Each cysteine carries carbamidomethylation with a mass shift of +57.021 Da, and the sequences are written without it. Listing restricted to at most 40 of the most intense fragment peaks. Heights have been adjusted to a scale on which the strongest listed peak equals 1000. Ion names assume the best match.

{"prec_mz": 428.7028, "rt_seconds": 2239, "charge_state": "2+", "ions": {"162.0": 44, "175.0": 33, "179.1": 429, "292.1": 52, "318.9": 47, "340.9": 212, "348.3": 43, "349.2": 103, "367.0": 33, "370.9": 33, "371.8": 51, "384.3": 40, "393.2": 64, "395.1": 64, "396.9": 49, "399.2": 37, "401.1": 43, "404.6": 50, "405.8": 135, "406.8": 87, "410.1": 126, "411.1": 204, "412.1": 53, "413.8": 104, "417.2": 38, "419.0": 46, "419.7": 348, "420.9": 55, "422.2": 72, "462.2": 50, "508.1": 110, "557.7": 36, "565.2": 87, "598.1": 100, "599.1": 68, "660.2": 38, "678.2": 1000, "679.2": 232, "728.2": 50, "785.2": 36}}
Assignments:
179.1	y1
292.1	y2
349.2	y3
393.2	y7^2
395.1	b4
419.7	parent-H2O^2
462.2	y4
508.1	b5
565.2	b6
660.2	b7-H2O
678.2	b7
679.2	b7+i
728.2	y6
785.2	y7
Sequence: AGEHIGIC, probability 99%
Molecular formula: C35H57N11O12S; Precursor error: +0.2 ppm; Intensity explained: 59%; Backbone bonds with an ion: 6 of 7; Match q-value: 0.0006; Protein match: D-tagatose-1,6-bisphosphate aldolase subunit GatZ (gatZ, Q8X7H4); Residues: 10-17; Protein's organism: Escherichia coli; Specificity: one end was not made by the enzyme

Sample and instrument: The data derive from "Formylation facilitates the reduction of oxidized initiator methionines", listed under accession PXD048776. Species of origin: Escherichia coli. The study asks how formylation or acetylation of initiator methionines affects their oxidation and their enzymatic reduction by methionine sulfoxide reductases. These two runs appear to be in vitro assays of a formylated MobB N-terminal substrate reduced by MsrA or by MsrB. Conditions of this sample: method: C18 nanoLC, Orbitrap Fusion Lumos, positive mode, DDA CID. The proteins underwent trypsin digestion. Fragmented by CID. Fragment masses are of low resolution, good to about 0.5 m/z.